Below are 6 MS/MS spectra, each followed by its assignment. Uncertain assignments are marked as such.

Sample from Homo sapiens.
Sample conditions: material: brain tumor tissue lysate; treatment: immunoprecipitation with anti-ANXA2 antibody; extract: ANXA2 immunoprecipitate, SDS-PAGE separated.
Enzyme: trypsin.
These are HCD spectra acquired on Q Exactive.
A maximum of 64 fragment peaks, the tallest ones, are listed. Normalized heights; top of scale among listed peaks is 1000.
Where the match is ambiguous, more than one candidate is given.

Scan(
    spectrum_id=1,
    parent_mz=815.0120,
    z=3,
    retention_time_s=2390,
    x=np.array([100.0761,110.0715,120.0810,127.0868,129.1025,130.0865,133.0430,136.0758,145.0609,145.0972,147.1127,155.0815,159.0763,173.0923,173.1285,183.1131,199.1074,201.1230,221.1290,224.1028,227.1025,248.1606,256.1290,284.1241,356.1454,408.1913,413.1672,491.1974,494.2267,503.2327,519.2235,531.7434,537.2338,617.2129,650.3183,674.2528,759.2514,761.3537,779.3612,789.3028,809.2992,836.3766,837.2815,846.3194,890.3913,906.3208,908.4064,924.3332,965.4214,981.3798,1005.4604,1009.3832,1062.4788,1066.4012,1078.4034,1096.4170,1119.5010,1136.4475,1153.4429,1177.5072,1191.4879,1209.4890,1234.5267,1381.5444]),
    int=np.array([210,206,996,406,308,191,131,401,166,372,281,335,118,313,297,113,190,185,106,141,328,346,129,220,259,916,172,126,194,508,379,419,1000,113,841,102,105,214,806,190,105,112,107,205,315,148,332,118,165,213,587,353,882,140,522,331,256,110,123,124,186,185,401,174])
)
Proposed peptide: ATFGC[Carbamidomethyl]HDGYSLD[Carbamidomethyl]GPEEIEC[Carbamidomethyl]TK
ID confidence: 70%
Neutral mass: 2442.014 Da
What each peak is: 537.2338 = y4, 120.0810 = immonium F, 408.1913 = y3, 1062.4788 = y9, 650.3183 = y5, 779.3612 = y6, 1005.4604 = y8, 1078.4034 = b10-H2O, 503.2327 = y8++, 531.7434 = y9++, 136.0758 = immonium Y, 1234.5267 = y10, 519.2235 = y4-H2O, 145.0972 = a2, 1009.3832 = b9, 248.1606 = y2, 155.0815 = b2-H2O, 908.4064 = y7, 1096.4170 = b10, 227.1025 = internal PE, 890.3913 = y7-H2O, 173.0923 = b2, 129.1025 = y1-H2O, 173.1285 = internal SL-CO, 147.1127 = y1, 356.1454 = internal PEE, 284.1241 = internal GPE, 761.3537 = y6-H2O, 110.0715 = immonium H, 846.3194 = b8, 494.2267 = y8-H2O++, 130.0865 = y1-NH3, 789.3028 = b7, 199.1074 = internal PE-CO, 1191.4879 = b11-H2O, 201.1230 = internal SL, 1381.5444 = b12, 413.1672 = internal GPEE, 133.0430 = immonium C(cam), 183.1131 = internal SL-H2O

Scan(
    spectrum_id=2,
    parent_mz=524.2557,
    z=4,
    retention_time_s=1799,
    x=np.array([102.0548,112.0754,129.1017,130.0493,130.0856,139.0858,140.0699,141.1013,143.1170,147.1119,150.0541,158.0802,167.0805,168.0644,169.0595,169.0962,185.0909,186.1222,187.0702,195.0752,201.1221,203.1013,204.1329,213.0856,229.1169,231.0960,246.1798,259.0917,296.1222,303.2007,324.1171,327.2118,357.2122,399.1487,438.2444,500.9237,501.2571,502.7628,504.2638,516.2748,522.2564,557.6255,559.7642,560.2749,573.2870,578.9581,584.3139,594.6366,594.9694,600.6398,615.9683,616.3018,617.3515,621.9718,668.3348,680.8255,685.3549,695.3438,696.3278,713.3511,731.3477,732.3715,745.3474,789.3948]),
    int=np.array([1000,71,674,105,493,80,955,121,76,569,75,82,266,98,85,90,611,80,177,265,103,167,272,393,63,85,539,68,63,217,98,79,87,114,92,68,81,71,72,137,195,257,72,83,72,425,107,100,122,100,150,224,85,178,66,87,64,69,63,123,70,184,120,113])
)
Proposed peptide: ETEGLRQEM[Oxidation]SK[Carbamidomethyl]DLEEVK
ID confidence: 30%
Lower-ranked matches: ETEGLRQEM[Oxidation]SKD[Carbamidomethyl]LEEVK (prob. 20%); ETEGLRQE[Carbamidomethyl]M[Oxidation]SKDLEEVK (prob. 10%); ETE[Carbamidomethyl]GLRQEM[Oxidation]SKDLEEVK (prob. 5%)
Too few site-determining ions to place the modification firmly.
Neutral mass: 2092.994 Da
What each peak is, taking the likeliest candidate: 102.0548 = a1, 129.1017 = y1-H2O, 147.1119 = y1, 246.1798 = y2, 130.0856 = y1-NH3, 578.9581 = y14+++, 213.0856 = b2-H2O, 522.2564 = y12+++, 732.3715 = y6, 621.9718 = y15+++, 203.1013 = a2, 399.1487 = b4-H2O, 357.2122 = y3-H2O, 231.0960 = b2, 617.3515 = y5, 327.2118 = internal GLR, 504.2638 = y4, 502.7628 = y8++, 668.3348 = b6-H2O

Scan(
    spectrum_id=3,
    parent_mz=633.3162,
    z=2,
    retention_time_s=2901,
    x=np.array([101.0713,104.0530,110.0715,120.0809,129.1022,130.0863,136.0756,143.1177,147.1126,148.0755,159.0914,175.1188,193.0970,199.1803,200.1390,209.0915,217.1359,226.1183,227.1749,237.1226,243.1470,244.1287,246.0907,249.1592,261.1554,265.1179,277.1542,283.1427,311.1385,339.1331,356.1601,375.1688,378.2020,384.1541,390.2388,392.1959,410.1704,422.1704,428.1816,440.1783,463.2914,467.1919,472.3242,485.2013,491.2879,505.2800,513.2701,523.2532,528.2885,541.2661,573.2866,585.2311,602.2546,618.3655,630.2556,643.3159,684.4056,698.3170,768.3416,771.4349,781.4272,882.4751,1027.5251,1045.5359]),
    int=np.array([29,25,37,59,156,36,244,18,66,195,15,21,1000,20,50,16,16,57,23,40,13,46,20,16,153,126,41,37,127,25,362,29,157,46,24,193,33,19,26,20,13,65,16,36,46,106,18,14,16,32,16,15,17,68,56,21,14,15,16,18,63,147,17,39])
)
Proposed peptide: [Carbamidomethyl]-YYTYLIMNK
ID confidence: 90%
PTMs: carbamidomethylation on the N-terminus
Species: Homo sapiens
Neutral mass: 1264.618 Da
What each peak is: 193.0970 = a1, 356.1601 = a2, 136.0756 = immonium Y, 392.1959 = y3, 378.2020 = internal TYL, 129.1022 = y1-H2O, 261.1554 = y2, 882.4751 = y7, 265.1179 = internal YT, 505.2800 = y4, 618.3655 = y5, 147.1126 = y1, 467.1919 = b3-H2O, 781.4272 = y6, 630.2556 = b4-H2O, 384.1541 = b2, 244.1287 = y2-NH3, 491.2879 = internal TYLI, 277.1542 = internal YL, 237.1226 = internal YT-CO, 1045.5359 = y8, 130.0863 = y1-NH3, 485.2013 = b3, 410.1704 = internal YTY-H2O, 541.2661 = internal YTYL, 375.1688 = y3-NH3, 428.1816 = internal YTY, 104.0530 = immonium M, 390.2388 = internal YLI, 227.1749 = internal LI, 246.0907 = internal MN, 199.1803 = internal LI-CO, 1027.5251 = y8-H2O, 249.1592 = internal YL-CO, 243.1470 = y2-H2O

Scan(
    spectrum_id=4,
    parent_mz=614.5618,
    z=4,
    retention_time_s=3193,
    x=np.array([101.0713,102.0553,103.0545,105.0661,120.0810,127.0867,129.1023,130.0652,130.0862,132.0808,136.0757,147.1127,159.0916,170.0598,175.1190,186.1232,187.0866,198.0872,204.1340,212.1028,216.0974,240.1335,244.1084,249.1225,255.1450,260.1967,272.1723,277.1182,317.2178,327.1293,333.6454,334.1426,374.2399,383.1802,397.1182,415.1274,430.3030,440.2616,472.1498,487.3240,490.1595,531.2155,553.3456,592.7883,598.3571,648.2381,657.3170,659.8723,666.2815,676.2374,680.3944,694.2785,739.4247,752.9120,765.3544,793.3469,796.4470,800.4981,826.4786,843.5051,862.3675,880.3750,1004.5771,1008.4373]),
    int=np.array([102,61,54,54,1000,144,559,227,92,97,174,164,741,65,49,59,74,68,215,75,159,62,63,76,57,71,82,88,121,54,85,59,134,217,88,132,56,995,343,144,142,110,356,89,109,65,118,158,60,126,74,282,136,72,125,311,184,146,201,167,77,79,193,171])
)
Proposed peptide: DSGRDYVSQFEGSALGK[Carbamyl]QLNLK
ID confidence: 40%
Neutral mass: 2454.218 Da
What each peak is: 120.0810 = immonium F, 129.1023 = y1-H2O, 793.3469 = b7, 694.2785 = b6, 826.4786 = y7-NH3, 136.0757 = immonium Y, 1008.4373 = b9, 843.5051 = y7, 147.1127 = y1, 216.0974 = internal GSA, 487.3240 = y4, 374.2399 = y3, 765.3544 = a7, 531.2155 = b5, 598.3571 = y5-NH3, 101.0713 = immonium Q, 130.0862 = y1-NH3, 880.3750 = b8, 862.3675 = b8-H2O, 260.1967 = y2, 198.0872 = internal GSA-H2O, 102.0553 = immonium E, 666.2815 = a6

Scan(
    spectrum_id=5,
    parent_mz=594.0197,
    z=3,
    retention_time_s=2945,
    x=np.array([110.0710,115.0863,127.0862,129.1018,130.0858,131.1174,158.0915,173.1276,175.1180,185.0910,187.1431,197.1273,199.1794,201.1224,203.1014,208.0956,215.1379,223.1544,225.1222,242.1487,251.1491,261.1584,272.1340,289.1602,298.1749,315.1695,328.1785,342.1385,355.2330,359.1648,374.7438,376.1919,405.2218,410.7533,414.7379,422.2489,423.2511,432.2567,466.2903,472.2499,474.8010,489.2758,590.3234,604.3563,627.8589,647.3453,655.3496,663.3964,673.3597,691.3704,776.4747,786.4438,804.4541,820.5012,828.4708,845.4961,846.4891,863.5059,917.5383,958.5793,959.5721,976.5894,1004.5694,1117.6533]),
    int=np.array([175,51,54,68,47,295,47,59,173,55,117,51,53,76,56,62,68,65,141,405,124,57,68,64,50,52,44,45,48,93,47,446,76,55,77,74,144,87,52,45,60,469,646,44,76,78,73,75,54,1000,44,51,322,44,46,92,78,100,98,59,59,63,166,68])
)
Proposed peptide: LQLK[Carbamyl]HLSLLTTLSNR
ID confidence: 90%
PTMs: carbamylation on K4
Species: Homo sapiens
Neutral mass: 1779.037 Da
What each peak is: 691.3704 = y6, 590.3234 = y5, 489.2758 = y4, 376.1919 = y3, 242.1487 = b2, 804.4541 = y7, 110.0710 = immonium H, 175.1180 = y1, 1004.5694 = y9, 423.2511 = b7-H2O++, 225.1222 = b2-NH3, 251.1491 = internal HL, 187.1431 = internal LT-CO, 863.5059 = b7, 917.5383 = y8, 359.1648 = y3-NH3, 845.4961 = b7-H2O, 432.2567 = b7++, 627.8589 = y11++, 201.1224 = internal LS, 663.3964 = b5, 422.2489 = internal LK[Carbamyl]H, 215.1379 = internal LT, 1117.6533 = y10, 272.1340 = y2-NH3, 223.1544 = internal HL-CO, 289.1602 = y2, 976.5894 = b8, 959.5721 = b8-NH3, 173.1276 = internal LS-CO, 958.5793 = b8-H2O, 203.1014 = internal TT, 185.0910 = internal TT-H2O, 673.3597 = y6-H2O, 197.1273 = internal LT-H2O, 786.4438 = y7-H2O, 355.2330 = b3, 158.0915 = y1-NH3, 472.2499 = y4-NH3, 776.4747 = b6

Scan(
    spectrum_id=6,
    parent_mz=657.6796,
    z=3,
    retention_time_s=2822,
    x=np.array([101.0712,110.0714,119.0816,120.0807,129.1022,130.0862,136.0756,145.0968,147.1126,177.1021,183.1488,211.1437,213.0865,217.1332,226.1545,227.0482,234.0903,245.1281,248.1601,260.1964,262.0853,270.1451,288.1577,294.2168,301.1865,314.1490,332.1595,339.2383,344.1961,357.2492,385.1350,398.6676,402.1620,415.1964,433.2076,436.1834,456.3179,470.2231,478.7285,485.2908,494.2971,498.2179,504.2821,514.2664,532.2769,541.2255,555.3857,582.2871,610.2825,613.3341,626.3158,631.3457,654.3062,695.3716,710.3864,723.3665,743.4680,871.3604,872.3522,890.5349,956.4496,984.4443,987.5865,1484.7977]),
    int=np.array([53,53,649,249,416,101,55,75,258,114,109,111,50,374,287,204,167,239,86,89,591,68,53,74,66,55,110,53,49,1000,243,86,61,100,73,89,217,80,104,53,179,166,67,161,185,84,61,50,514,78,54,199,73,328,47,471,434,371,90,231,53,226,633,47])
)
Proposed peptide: TC[Carbamidomethyl]PKPDD[Carbamidomethyl]LPFSTVVPLK
ID confidence: 35%
Lower-ranked matches: TC[Carbamidomethyl]PKPD[Carbamidomethyl]DLPFSTVVPLK (prob. 35%)
Too few site-determining ions to place the modification firmly.
Neutral mass: 1970.017 Da
What each peak is, taking the likeliest candidate: 357.2492 = y3, 987.5865 = y9, 262.0853 = b2, 610.2825 = internal PKPDD[Carbamidomethyl], 723.3665 = internal PKPDD[Carbamidomethyl]L, 743.4680 = y7, 129.1022 = y1-H2O, 217.1332 = internal PF-CO, 871.3604 = b7, 226.1545 = internal PK, 147.1126 = y1, 120.0807 = immonium F, 385.1350 = internal PDD[Carbamidomethyl], 245.1281 = internal PF, 890.5349 = y8, 984.4443 = b8, 456.3179 = y4, 631.3457 = internal PFSTVV, 532.2769 = internal PFSTV, 494.2971 = y9++, 234.0903 = a2, 498.2179 = internal PDD[Carbamidomethyl]L, 211.1437 = internal LP, 332.1595 = internal PFS, 183.1488 = internal LP-CO, 130.0862 = y1-NH3, 260.1964 = y2, 436.1834 = b7++, 433.2076 = internal PFST, 270.1451 = internal STV-H2O, 555.3857 = y5, 314.1490 = internal PFS-H2O, 485.2908 = y9-H2O++, 288.1577 = internal STV, 339.2383 = y3-H2O, 956.4496 = a8, 213.0865 = internal PD, 1484.7977 = y13